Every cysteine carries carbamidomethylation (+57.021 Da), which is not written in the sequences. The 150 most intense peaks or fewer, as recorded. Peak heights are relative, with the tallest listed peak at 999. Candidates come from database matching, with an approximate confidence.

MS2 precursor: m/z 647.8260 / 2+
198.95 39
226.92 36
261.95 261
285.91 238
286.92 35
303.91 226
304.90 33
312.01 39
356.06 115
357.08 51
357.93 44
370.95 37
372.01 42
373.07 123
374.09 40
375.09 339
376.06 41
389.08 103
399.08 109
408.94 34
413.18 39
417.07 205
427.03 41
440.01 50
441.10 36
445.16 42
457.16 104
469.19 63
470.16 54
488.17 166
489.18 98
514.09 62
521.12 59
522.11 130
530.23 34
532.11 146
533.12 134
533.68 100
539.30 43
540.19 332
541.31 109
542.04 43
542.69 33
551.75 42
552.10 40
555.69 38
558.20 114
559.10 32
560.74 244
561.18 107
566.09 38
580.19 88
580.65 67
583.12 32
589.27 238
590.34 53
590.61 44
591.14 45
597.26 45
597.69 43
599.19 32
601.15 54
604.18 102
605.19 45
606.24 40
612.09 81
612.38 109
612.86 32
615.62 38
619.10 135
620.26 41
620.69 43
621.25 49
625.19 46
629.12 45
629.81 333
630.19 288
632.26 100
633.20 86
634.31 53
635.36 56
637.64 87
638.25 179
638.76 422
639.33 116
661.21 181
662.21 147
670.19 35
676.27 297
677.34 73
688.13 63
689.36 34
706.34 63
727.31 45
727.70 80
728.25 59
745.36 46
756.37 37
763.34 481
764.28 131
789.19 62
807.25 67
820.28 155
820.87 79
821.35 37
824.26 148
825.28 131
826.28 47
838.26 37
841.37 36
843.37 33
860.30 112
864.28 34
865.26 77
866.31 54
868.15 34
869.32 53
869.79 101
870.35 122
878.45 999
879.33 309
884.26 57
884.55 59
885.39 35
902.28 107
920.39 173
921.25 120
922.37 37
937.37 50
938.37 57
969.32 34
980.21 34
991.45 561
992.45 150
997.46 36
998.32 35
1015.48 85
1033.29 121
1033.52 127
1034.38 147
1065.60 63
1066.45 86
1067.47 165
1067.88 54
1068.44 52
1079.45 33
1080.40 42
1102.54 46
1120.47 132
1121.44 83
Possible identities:
1. SSEIDSSTLLSR [near certain, 99%]
Calculated monoisotopic mass: 1293.6412 Da; Mass error: -2.9 ppm; Share of listed intensity explained: 47%; Bonds covered: 10 of 11; Order not fixed by the main ion series: S11-R12
Labelled peaks:
  261.95 y2
  285.91 b3-H2O
  303.91 b3
  375.09 y3
  376.06 y3 13C
  389.08 a4
  399.08 b4-H2O
  417.07 b4
  488.17 y4
  514.09 b5-H2O
  532.11 b5
  560.74 y10^2
  589.27 y5
  590.34 y5 13C
  601.15 b6-H2O
  604.18 y11^2
  619.10 b6
  620.26 b6 13C
  638.76 parent-H2O^2
  676.27 y6
  677.34 y6 13C
  688.13 b7-H2O
  763.34 y7
  764.28 y7 13C
  789.19 b8-H2O
  807.25 b8
  860.30 y8-H2O
  878.45 y8
  879.33 y8 13C
  902.28 b9-H2O
  920.39 b9
  921.25 b9 13C
  991.45 y9
  992.45 y9 13C
  1015.48 b10-H2O
  1033.52 b10
  1120.47 y10 or b11

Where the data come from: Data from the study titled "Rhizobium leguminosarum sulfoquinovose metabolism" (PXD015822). The analysed material came from Rhizobium cf. leguminosarum. Recorded for this sample: material: whole cell lysate; treatment: sulfoquinovose. Protein digestion was performed with trypsin. Mass spectrometer LTQ Orbitrap Elite, fragmentation CID. Low-resolution MS/MS; allow 0.5 m/z on fragment masses.